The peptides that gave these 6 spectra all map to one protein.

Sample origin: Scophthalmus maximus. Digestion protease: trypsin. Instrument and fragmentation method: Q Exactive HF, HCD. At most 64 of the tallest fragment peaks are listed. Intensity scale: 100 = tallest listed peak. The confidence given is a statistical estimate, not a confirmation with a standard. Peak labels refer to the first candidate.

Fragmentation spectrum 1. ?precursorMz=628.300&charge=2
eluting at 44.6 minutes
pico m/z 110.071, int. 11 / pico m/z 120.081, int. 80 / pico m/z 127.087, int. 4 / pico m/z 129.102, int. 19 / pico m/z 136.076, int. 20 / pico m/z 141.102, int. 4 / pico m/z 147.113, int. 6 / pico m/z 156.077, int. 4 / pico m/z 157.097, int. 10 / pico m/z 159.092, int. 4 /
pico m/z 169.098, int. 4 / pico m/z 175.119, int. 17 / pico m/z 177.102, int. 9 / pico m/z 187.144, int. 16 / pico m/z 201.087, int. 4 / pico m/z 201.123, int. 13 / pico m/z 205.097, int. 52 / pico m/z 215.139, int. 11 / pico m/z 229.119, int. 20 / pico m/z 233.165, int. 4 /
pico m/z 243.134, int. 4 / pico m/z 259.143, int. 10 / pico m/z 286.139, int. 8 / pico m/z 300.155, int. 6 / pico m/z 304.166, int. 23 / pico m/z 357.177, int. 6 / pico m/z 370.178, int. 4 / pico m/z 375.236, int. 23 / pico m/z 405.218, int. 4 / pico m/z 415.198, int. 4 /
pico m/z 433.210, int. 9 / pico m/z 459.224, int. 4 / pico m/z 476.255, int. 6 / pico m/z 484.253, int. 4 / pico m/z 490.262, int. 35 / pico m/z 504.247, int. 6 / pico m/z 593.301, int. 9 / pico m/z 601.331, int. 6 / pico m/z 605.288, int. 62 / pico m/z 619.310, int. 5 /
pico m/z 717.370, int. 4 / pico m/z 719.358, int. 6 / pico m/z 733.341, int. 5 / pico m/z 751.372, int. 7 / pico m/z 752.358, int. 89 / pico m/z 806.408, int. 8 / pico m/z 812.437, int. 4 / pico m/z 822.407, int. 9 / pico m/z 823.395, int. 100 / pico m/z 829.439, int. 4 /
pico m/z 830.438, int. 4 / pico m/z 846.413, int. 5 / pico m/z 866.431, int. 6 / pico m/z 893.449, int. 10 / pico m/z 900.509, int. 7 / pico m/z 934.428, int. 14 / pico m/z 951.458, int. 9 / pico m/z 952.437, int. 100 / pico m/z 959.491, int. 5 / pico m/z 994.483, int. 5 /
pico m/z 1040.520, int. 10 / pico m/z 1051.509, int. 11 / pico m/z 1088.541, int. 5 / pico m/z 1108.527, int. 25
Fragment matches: 120.081: imm(F), 129.102: internal GV-CO, 157.097: internal GV, 175.119: y1, 177.102: a2, 201.087: internal EA, 201.123: internal SL, 205.097: b2, 229.119: internal VE, 286.139: internal GVE, 300.155: internal VEA, 304.166: b3, 357.177: internal GVEA, 375.236: y3, 415.198: b4-H2O, 433.210: b4, 490.262: y4, 504.247: b5, 605.288: y5, 752.358: y6, 823.395: y7, 934.428: y8-H2O, 952.437: y8, 1051.509: y9, 1108.527: y10
Possible sequences:
1. FGVEAFN[Deamidated]DSLR (99%)

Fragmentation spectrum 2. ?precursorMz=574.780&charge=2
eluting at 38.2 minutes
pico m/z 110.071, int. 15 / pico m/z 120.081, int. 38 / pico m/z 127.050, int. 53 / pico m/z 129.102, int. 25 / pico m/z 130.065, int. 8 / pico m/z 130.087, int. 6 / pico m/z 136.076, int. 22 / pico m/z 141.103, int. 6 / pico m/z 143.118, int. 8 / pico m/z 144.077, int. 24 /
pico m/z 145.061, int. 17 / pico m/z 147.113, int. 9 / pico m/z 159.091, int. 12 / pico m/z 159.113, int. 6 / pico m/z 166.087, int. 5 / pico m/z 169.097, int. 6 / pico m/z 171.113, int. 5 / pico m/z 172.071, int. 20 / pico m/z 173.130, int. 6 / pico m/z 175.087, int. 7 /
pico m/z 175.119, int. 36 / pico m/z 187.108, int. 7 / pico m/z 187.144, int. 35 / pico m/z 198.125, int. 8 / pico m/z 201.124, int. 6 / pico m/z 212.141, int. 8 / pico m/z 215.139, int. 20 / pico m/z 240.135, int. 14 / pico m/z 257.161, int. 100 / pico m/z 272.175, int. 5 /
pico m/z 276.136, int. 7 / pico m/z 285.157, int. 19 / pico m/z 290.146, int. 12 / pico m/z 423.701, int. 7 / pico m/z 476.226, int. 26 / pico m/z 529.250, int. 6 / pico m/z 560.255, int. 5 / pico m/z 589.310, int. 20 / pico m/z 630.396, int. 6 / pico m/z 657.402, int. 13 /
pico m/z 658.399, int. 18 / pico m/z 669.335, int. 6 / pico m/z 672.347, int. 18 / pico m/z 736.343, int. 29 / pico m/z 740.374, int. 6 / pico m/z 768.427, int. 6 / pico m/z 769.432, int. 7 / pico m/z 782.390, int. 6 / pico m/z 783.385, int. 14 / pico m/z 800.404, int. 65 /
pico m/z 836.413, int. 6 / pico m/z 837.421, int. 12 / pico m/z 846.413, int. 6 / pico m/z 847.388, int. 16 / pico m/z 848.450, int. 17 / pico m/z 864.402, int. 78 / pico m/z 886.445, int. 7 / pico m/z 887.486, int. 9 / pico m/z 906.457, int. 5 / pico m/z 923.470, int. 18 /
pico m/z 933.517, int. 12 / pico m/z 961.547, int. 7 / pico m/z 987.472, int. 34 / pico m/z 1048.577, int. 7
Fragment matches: 144.077: a1, 159.091: imm(W), 172.071: b1, 175.119: y1, 257.161: a2, 285.157: b2, 290.146: y2, 423.701: y6-H2O++, 476.226: y3, 560.255: b4, 589.310: y4, 672.347: y5-CH4SO, 736.343: y5, 800.404: y6-CH4SO, 864.402: y6
Possible sequences:
1. [Carbamidomethyl]-NIQM[Oxidation]LWDR (90%)

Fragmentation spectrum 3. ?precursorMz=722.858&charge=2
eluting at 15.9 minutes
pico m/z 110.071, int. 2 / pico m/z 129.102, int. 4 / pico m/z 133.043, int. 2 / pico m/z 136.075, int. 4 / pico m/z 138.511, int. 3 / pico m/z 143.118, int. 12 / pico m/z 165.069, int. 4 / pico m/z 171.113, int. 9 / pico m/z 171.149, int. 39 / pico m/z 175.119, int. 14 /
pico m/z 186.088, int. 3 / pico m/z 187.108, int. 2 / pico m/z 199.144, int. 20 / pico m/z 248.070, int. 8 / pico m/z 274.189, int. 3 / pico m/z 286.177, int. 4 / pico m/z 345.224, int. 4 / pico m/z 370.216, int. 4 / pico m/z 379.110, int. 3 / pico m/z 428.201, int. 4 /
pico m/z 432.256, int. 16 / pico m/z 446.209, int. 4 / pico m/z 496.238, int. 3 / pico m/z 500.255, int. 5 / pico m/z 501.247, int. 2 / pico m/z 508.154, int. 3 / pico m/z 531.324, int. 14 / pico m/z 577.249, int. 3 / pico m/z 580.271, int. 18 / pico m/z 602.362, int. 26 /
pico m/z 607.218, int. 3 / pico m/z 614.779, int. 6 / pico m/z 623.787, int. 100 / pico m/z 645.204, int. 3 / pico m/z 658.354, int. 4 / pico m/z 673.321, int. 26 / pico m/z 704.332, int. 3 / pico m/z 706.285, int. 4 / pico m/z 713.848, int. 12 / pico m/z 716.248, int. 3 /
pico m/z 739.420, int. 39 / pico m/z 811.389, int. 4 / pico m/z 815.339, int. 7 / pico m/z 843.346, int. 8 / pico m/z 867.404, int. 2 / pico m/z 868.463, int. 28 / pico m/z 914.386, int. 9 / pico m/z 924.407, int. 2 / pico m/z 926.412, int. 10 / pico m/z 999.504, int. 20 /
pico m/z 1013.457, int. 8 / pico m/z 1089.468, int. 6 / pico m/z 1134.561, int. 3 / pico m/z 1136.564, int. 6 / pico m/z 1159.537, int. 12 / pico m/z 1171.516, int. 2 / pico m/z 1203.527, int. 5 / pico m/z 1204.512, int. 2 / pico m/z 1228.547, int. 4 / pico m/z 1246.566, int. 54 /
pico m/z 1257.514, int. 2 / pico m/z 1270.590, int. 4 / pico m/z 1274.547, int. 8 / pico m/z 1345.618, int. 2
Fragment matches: 110.071: imm(H), 133.043: imm(C(cam)), 143.118: internal AV-CO, 171.113: internal AV, 171.149: a2, 175.119: y1, 187.108: internal VS, 199.144: b2, 248.070: internal SC[Carbamidomethyl], 274.189: y2, 286.177: b3, 345.224: y3, 370.216: y7++, 379.110: internal SC[Carbamidomethyl]M, 428.201: b4-H2O, 432.256: y4, 446.209: b4, 500.255: y9++, 508.154: internal SC[Carbamidomethyl]ME, 531.324: y5, 577.249: b5, 580.271: y10++, 602.362: y6, 614.779: y11-H2O++, 623.787: y11++, 673.321: y12++, 706.285: b6, 713.848: prec-H2O++, 739.420: y7, 843.346: b7, 868.463: y8, 914.386: b8, 999.504: y9, 1013.457: b9, 1159.537: y10, 1171.516: b11, 1228.547: y11-H2O, 1246.566: y11, 1270.590: b12
Possible sequences:
1. VVSC[Carbamidomethyl]MEHAVSAVR (99%)

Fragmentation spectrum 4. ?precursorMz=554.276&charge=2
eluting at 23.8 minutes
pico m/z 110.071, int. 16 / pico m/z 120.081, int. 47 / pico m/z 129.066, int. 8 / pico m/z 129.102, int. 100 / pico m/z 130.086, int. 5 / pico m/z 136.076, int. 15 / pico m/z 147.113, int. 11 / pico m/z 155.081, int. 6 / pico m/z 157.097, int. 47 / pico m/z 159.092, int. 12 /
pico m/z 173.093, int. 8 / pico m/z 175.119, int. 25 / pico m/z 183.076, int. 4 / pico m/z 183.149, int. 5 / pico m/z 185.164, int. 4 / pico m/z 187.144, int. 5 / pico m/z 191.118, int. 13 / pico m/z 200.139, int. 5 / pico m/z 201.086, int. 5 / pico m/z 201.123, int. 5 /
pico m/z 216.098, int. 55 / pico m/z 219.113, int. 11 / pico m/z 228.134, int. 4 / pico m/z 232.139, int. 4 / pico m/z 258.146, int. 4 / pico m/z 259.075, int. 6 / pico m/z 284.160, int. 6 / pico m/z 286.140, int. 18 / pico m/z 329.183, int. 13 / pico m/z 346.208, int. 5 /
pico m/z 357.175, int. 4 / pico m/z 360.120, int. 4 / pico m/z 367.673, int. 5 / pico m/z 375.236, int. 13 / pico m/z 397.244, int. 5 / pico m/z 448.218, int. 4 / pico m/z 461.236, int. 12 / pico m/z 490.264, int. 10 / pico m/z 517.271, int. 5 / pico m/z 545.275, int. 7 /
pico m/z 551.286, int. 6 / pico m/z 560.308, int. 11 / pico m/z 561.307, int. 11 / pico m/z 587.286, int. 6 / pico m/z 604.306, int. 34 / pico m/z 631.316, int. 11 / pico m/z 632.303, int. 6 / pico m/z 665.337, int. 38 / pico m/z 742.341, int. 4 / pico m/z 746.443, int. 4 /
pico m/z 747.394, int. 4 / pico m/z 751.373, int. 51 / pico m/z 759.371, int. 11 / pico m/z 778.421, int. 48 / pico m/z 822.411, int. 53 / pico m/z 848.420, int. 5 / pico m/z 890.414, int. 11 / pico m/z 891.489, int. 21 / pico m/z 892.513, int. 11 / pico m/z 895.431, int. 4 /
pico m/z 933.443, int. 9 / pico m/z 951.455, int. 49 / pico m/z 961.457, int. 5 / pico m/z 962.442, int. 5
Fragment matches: 120.081: imm(F), 129.102: a2, 157.097: b2, 173.093: internal EA-CO, 175.119: y1, 183.076: internal EA-H2O, 191.118: internal AF-CO, 201.086: internal EA, 201.123: internal SL, 219.113: internal AF, 258.146: a3, 286.140: b3, 329.183: a4, 357.175: b4, 367.673: y6-NH3++, 375.236: y3, 490.264: y4, 545.275: prec-H2O++, 604.306: y5, 751.373: y6, 822.411: y7, 951.455: y8
Possible sequences:
1. GVEAFNDSLR (99%)

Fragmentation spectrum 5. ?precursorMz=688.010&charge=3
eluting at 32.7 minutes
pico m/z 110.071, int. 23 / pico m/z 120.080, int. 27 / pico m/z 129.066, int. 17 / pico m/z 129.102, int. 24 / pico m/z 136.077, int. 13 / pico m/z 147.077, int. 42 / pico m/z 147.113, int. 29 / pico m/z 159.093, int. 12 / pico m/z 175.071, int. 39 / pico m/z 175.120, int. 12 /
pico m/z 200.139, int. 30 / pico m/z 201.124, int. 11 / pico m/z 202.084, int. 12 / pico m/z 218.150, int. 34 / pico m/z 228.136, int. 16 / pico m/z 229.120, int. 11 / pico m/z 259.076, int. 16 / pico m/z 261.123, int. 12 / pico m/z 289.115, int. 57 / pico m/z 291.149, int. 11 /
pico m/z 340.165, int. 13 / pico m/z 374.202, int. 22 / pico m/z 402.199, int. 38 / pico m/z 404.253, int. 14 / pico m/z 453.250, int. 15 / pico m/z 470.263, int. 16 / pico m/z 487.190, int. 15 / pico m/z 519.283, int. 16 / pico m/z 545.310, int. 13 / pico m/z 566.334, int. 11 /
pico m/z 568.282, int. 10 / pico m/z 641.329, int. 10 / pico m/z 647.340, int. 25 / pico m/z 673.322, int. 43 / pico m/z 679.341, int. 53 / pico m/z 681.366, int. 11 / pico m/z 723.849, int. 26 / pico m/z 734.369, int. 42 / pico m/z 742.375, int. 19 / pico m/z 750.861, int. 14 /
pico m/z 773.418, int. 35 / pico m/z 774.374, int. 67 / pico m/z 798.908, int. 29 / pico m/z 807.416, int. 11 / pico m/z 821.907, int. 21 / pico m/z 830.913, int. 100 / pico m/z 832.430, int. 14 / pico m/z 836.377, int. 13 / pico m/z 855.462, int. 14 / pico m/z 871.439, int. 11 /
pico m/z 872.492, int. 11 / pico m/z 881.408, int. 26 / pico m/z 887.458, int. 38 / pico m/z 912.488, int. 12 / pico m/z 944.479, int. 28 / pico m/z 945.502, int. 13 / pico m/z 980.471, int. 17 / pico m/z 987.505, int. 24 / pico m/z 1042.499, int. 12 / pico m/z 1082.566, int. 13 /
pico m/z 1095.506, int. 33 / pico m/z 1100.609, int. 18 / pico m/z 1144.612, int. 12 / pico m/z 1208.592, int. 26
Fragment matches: 110.071: imm(H), 129.102: y1-H2O, 147.077: a2, 147.113: y1, 175.071: b2, 200.139: y2-H2O, 201.124: y2-NH3, 202.084: internal SN, 218.150: y2, 228.136: internal NL, 229.120: internal LD, 261.123: a3, 289.115: b3, 340.165: internal TTH, 374.202: a4, 402.199: b4, 404.253: y4, 519.283: y5, 641.329: y12-CH4SO++, 647.340: y6, 673.322: y12++, 723.849: y13++, 734.369: y7, 742.375: y14-CH4SO++, 774.374: y14++, 821.907: y15-H2O++, 830.913: y15++, 855.462: y16-CH4SO++, 881.408: y8, 887.458: y16++, 944.479: y17++, 980.471: y9, 1082.566: b10, 1095.506: y10, 1208.592: y11
Possible sequences:
1. SSNLLTTHLDVM[Oxidation]SQDSVAK (99%)

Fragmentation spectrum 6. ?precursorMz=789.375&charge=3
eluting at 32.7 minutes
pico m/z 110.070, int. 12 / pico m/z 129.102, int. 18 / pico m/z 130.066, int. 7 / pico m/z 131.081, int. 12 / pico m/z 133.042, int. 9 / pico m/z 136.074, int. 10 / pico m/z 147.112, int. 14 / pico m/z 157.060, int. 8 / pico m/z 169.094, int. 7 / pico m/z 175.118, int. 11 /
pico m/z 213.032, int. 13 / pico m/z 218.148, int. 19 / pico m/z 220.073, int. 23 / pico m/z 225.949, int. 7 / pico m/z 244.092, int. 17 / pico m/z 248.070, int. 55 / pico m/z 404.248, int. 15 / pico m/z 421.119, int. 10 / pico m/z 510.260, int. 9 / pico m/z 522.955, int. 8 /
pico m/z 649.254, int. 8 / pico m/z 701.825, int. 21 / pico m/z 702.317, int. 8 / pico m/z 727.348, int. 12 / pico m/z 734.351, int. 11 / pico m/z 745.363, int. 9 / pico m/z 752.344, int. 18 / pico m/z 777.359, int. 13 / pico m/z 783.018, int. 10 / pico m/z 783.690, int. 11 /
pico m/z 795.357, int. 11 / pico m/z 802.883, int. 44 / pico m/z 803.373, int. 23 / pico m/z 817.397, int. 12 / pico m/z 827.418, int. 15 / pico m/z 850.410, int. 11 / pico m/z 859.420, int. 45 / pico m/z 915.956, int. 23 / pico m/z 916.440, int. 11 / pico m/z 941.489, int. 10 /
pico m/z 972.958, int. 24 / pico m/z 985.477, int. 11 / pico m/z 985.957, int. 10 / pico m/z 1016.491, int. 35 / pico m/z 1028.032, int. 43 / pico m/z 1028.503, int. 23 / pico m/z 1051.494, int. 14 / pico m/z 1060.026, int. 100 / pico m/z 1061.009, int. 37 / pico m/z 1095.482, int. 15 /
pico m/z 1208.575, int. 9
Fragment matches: 110.070: imm(H), 129.102: y1-H2O, 133.042: imm(C(cam)), 147.112: y1, 218.148: y2, 220.073: a2, 244.092: internal QD, 248.070: b2, 404.248: y4, 510.260: internal LTTH[Carbamidomethyl], 649.254: b6, 701.825: y12++, 734.351: b13-H2O++, 752.344: y13++, 783.690: prec-NH3+++, 802.883: y14++, 817.397: y8-CH4SO, 827.418: y15-CH4SO++, 850.410: y15-H2O++, 859.420: y15++, 915.956: y16++, 1016.491: y18++, 1051.494: y19-NH3++, 1060.026: y19++, 1095.482: y10, 1208.575: y11
Possible sequences:
1. SC[Carbamidomethyl]SSNLLTTH[Carbamidomethyl]LDVM[Oxidation]SQDSVAK (90%)

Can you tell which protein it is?
Dehydrogenase/reductase 9 (DHRS9, A0A2U9AVC4).

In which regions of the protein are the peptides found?
SCSSNLLTTHLDVMSQDSVAK (72-92), SSNLLTTHLDVMSQDSVAK (74-92), FGVEAFNDSLR (181-191), GVEAFNDSLR (182-191), NIQMLWDR (222-229), VVSCMEHAVSAVR (265-277).

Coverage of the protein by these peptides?
The sequence coverage is 53 of 318 residues, equal to 17%.